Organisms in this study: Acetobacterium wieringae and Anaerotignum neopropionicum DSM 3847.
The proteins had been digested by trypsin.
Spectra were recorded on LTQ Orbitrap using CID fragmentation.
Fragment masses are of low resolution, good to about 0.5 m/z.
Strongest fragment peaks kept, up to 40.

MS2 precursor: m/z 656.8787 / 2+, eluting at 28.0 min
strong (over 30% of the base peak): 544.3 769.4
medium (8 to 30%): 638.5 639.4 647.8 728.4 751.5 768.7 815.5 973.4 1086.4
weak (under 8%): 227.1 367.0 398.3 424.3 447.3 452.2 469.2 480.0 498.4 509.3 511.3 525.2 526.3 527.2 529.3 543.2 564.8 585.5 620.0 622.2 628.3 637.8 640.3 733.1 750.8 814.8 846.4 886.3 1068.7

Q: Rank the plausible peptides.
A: IIISASAIPGNEK (almost certain)

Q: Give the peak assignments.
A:
- 227.1: b2
- 447.3: y4
- 498.4: b5
- 527.2: y5-NH3
- 544.3: y5
- 585.5: b6
- 638.5: b7-H2O
- 647.8: parent-H2O 2+
- 728.4: y7
- 751.5: b8-H2O
- 769.4: b8
- 815.5: y8
- 886.3: y9
- 973.4: y10
- 1068.7: y11-H2O
- 1086.4: y11

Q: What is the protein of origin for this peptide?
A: Ribonuclease J (rnjA, A0A136WBH1, Anaerotignum neopropionicum), residues 332 to 344.